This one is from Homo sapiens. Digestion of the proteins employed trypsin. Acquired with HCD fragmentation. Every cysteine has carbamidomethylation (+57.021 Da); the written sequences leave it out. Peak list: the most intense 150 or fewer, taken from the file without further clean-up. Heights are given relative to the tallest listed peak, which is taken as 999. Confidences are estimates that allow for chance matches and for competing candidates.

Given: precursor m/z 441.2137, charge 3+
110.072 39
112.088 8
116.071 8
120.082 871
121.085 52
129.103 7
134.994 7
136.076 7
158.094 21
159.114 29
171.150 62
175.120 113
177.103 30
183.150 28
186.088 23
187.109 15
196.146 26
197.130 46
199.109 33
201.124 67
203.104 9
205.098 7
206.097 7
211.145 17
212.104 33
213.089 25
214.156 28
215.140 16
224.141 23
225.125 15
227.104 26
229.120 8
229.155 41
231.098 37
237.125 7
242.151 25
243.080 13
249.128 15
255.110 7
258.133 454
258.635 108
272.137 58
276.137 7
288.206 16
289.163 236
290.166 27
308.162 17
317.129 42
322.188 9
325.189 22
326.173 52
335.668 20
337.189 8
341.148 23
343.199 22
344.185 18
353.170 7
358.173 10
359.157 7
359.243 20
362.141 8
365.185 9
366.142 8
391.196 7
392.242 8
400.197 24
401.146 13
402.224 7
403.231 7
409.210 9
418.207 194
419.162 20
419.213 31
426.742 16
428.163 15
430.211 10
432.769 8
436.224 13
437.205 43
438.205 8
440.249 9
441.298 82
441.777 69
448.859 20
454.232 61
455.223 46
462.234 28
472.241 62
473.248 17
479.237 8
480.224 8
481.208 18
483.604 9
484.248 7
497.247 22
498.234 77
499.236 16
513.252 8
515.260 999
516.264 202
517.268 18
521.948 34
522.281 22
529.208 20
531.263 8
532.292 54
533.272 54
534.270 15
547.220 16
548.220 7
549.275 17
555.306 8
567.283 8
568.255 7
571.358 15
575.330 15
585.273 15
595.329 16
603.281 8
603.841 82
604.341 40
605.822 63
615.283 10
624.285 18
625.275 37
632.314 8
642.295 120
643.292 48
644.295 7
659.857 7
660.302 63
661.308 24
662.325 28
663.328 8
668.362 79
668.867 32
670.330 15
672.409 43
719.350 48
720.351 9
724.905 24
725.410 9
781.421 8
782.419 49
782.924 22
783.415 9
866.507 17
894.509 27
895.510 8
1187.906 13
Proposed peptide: QLTEMGFPENR
Match confidence: high, 99%
Calculated monoisotopic mass: 1320.6132 Da
Explained intensity: 68%
Bonds covered: 9 of 10
From protein: Ubiquitin-associated domain-containing protein 1 (UBAC1, Q9BSL1)
Protein positions: 199-209
Taxon: Homo sapiens
Observed mass: 1320.619 Da
Explained peaks:
| m/z | ion |
|---|---|
| 112.09 | imm R-NH3 |
| 120.08 | imm F |
| 121.09 | imm F 13C |
| 158.09 | y1-NH3 |
| 175.12 | y1 |
| 177.10 | GF-CO internal |
| 197.13 | LT-H2O internal |
| 199.11 | PE-CO internal |
| 203.10 | TE-CO internal |
| 205.10 | GF internal |
| 213.09 | TE-H2O internal |
| 214.16 | a2 |
| 215.14 | LT internal |
| 224.14 | b2-H2O |
| 225.13 | b2-NH3 |
| 227.10 | PE internal |
| 231.10 | TE internal |
| 242.15 | b2 |
| 249.13 | y4-H2O^2 |
| 258.13 | y4^2 |
| 258.64 | y4^2 13C |
| 272.14 | y2-NH3 |
| 289.16 | y2 |
| 290.17 | y2 13C |
| 325.19 | b3-H2O |
| 326.17 | b3-NH3 |
| 341.15 | PEN internal |
| 343.20 | b3 |
| 344.19 | LTE internal |
| 362.14 | TEM internal |
| 400.20 | y3-H2O |
| 418.21 | y3 |
| 419.16 | TEMG internal |
| 419.21 | y3 13C |
| 454.23 | b4-H2O |
| 472.24 | b4 |
| 473.25 | b4 13C |
| 497.25 | y4-H2O |
| 498.23 | y4-NH3 |
| 499.24 | y4-NH3 13C |
| 515.26 | y4 |
| 516.26 | y4 13C |
| 517.27 | y4 13C2 |
| 585.27 | b5-H2O |
| 603.28 | b5 |
| 632.31 | a6 |
| 642.30 | b6-H2O |
| 660.30 | b6 |
| 661.31 | b6 13C |
| 662.33 | y5 |
| 663.33 | y5 13C |
| 719.35 | y6 |
| 720.35 | y6 13C |